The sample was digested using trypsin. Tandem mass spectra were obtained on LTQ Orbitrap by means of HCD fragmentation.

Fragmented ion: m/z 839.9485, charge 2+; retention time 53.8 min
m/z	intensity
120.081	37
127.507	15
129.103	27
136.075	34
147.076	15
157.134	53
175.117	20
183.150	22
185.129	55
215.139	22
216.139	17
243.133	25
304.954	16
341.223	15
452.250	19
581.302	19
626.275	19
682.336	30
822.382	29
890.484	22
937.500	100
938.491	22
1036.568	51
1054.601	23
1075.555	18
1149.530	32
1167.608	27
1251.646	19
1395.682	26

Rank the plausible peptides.
* ALVNNMVVGVTEGFTK (confidence 0.99)

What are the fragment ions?
immonium F (120.081) | y1-H2O (129.103) | a2 (157.134) | b2 (185.129) | y4 (452.250) | y6 (682.336) | y9 (937.500) | y10 (1036.568) | y11 (1167.608) | y13 (1395.682)

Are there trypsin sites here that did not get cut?
None were missed.

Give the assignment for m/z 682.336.
Assignment for m/z 682.336: y6, i.e. the last 6 residues (TEGFTK), charge 1+.